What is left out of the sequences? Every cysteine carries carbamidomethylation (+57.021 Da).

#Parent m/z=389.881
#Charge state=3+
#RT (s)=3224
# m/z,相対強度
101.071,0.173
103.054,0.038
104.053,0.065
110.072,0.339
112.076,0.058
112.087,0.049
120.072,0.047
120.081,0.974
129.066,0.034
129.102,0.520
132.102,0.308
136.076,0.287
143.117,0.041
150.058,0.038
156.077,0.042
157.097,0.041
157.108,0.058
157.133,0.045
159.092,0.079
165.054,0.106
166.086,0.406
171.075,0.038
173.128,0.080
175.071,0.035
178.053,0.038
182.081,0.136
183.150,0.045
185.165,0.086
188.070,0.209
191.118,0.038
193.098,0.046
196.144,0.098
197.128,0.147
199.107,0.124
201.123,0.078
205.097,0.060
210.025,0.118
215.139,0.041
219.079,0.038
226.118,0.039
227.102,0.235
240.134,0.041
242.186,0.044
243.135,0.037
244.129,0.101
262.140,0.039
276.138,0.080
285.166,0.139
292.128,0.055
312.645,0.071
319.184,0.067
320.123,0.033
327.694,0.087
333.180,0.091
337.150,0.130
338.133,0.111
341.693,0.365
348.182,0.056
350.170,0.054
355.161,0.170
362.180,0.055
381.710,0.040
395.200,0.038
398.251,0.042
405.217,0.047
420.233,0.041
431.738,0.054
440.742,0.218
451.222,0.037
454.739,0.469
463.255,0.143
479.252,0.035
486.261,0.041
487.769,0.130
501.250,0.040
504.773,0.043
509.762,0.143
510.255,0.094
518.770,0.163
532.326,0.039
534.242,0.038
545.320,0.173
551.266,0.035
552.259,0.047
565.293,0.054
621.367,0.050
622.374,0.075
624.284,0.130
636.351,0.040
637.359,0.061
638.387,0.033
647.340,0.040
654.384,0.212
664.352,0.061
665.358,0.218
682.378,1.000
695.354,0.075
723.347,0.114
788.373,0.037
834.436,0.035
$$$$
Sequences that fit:
1. RQLFHPEQL [low]
2. RQIFHPEQL [low]
Mass alone cannot separate the I and L versions.
Ions assigned for the leading candidate: 101.07 -> Q immonium, 110.07 -> H immonium, 112.09 -> R-NH3 immonium, 120.08 -> F immonium, 132.10 -> y1, 191.12 -> b3-NH3++, 243.14 -> y2-NH3, 285.17 -> b2, 333.18 -> b5-NH3++, 337.15 -> internal PEQ-H2O, 341.69 -> b5++, 355.16 -> internal PEQ, 381.71 -> b6-NH3++, 398.25 -> b3, 454.74 -> b7++, 509.76 -> b8-H2O++, 510.26 -> b8-NH3++, 518.77 -> b8++, 545.32 -> b4, 654.38 -> a5, 682.38 -> b5

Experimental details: Sample species: Homo sapiens. Proteolysis was carried out with chymotrypsin. Spectra were recorded on Q Exactive Plus using HCD fragmentation.